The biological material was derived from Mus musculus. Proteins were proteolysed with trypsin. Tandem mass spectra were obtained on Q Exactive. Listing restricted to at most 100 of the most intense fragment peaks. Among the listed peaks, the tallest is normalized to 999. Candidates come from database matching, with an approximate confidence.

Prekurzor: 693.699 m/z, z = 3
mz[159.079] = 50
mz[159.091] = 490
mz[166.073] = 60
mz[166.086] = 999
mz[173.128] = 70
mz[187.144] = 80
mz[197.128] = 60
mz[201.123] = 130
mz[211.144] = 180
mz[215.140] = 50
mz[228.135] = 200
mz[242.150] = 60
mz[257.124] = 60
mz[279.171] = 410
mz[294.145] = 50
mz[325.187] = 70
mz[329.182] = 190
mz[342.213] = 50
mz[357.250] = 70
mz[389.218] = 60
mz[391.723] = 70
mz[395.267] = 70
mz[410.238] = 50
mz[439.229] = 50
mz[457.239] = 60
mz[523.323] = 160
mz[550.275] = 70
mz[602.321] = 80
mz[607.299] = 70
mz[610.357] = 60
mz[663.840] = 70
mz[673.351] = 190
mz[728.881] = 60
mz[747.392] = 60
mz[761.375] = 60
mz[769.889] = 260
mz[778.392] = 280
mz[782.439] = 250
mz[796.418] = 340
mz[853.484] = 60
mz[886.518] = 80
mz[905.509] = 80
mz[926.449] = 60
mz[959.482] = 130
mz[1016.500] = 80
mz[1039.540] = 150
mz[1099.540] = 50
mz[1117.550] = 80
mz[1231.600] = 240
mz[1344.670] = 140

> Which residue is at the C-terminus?
It is phenylalanine (F).

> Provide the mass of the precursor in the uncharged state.
2078.075 Da, where the mass equals 3 times (m/z − 1.00728).

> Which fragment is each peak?
166.086 y1 | 279.171 y2 | 211.144 b2 | 395.267 b4 | 523.323 b5 | 610.357 b6 | 796.418 b8 | 959.482 b9 | 1016.500 b10 | 1117.550 b11 | 1231.600 b12 | 1344.670 b13 | 389.218 y3-H2O | 1099.540 b11-H2O | 173.128 internal TV-CO | 201.123 internal TV | 228.135 internal NL | 242.150 internal LQ | 329.182 internal TNL | 410.238 internal PLAQ | 457.239 internal TNLQ

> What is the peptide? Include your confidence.
- LPLAQSADYGTNLQTVQLF: confident

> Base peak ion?
Assignment for m/z 166.086: y1, i.e. the last residue (F), charge 1+.